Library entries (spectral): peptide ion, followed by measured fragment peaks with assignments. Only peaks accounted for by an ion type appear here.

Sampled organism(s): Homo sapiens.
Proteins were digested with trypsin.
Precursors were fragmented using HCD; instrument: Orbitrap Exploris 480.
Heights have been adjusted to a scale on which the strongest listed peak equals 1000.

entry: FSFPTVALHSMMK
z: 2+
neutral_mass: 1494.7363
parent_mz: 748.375
Product m/z;abundance;Ion
171.113;184;VA internal
181.098;136;PT-18 internal
199.108;235;PT internal
201.123;53;TV internal
207.113;457;a2
217.097;289;b2-18
217.136;70;FP-28 internal
225.097;45;HS internal
235.108;451;b2
245.129;73;FP internal
278.154;127;y2
280.166;114;PTV-18 internal
298.176;82;PTV internal
328.165;39;FPT-18 internal
346.177;35;FPT internal
364.166;343;b3-18
369.212;102;PTVA internal
409.198;61;y3
487.176;35;HSMM internal
496.225;186;y4
557.796;100;y10(2+)
615.278;39;y5-18
619.355;112;PTVALH internal
633.284;325;y5
746.372;278;y6
817.406;445;y7
916.472;269;y8
1017.520;329;y9
1096.570;136;y10-18
1114.575;1000;y10
1261.652;76;y11
$$$$
ID confidence: near certain

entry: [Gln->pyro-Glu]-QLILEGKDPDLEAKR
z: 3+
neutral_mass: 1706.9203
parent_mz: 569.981
Product m/z;abundance;Ion
175.120;384;y1
197.128;199;a2
225.123;81;b2
297.158;56;EGK-18 internal
300.158;51;LEG internal
301.151;281;GKD internal
303.215;61;y2
308.695;63;y5(2+)
310.213;261;a3
315.169;54;EGK internal
338.208;546;b3
374.251;304;y3
414.734;99;y7(2+)
423.296;106;a4
430.195;223;EGKD internal
451.291;173;b4
503.295;419;y4
564.804;155;y10(2+)
616.378;394;y5
620.324;86;b6-17
629.328;123;y11(2+)
685.868;152;y12(2+)
731.407;181;y6
742.412;39;y13(2+)
828.457;1000;y7
880.475;282;b8
943.483;352;y8
1092.559;165;b10
1128.614;63;y10
$$$$
ID confidence: near certain